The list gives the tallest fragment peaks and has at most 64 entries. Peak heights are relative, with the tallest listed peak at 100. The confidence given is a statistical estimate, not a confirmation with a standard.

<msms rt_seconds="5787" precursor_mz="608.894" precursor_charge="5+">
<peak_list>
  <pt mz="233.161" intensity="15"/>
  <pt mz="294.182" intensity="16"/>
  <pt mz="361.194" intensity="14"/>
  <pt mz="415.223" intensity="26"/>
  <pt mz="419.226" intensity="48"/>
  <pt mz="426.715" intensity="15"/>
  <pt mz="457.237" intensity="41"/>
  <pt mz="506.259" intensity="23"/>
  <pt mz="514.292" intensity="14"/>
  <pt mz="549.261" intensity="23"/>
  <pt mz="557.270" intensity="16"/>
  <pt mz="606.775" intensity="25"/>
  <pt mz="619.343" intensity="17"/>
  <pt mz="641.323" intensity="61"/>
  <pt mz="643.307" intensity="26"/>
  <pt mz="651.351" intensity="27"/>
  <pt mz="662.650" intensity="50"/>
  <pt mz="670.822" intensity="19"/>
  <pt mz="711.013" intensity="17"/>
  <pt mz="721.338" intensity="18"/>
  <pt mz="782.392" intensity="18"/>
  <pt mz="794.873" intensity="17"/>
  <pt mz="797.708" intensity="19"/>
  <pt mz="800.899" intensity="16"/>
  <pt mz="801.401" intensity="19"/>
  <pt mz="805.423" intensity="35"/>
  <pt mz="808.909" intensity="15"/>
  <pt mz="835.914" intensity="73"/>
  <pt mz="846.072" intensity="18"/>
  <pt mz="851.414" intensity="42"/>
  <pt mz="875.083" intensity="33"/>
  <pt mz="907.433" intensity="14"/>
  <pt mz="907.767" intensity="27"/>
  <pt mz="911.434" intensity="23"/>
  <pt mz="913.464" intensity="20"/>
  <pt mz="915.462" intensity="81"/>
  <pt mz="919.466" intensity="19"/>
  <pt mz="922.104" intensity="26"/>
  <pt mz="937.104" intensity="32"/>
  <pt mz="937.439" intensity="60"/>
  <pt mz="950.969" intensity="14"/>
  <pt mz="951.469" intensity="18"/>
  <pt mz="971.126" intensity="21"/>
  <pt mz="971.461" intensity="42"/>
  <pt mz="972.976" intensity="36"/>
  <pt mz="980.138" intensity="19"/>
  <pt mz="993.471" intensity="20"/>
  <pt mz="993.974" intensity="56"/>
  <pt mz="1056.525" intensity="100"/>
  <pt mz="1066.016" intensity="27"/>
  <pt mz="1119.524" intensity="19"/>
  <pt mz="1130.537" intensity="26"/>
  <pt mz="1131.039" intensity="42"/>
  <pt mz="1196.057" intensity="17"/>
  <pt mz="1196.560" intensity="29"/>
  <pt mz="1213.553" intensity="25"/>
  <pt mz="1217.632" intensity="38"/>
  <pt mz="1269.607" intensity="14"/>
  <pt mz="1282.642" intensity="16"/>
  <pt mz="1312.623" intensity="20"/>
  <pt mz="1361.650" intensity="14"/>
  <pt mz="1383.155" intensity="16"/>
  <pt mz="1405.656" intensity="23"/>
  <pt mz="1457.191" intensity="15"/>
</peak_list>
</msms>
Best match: SKEGSIWNHQPC[Carbamidomethyl]FLKDWEMHVHFK
ID confidence: 0.99
Runners-up: none
Formula: C139H198N38O36S2 | Calculated monoisotopic mass: 3039.4272 Da | Protein match: Vesicular integral-membrane protein VIP36 (LMAN2, Q12907) | Protein positions: 96-119 | Precursor neutral mass: 3039.434 Da
Marked peaks:
c2	233.161
y2	294.182
c3-H	361.194
z3	415.223
c4	419.226
c5	506.259
z4	514.292
z8²⁺	549.261
y8²⁺	557.270
z9²⁺	606.775
c6	619.343
c11²⁺	641.323
b16³⁺	643.307
z5	651.351
z15³⁺	662.650
z10²⁺	670.822
c17³⁺	711.013
c12²⁺	721.338
z6	782.392
c13²⁺	794.873
c19³⁺	797.708
z12²⁺	800.899
z12²⁺ isotope	801.401
c7	805.423
y12²⁺	808.909
z19³⁺	846.072
c14²⁺	851.414
z20³⁺	875.083
z7	911.434
c15²⁺	915.462
c8	919.466
c22³⁺	922.104
z22³⁺	937.104
z22³⁺ isotope	937.439
c23³⁺	971.126
c23³⁺ isotope	971.461
c16²⁺	972.976
z15²⁺	993.471
c9	1056.525
c17²⁺	1066.016
c18²⁺	1130.537
c18²⁺ isotope	1131.039
c19²⁺	1196.057
c19²⁺ isotope	1196.560
z9+H	1213.553

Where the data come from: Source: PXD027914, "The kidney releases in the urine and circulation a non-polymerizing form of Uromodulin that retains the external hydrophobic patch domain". Sample origin: Homo sapiens. Recorded for this sample: method: Orbitrap Fusion Lumos, trypsin digest, EThcD. The digest was prepared with trypsin. MS/MS fragmentation: EThcD.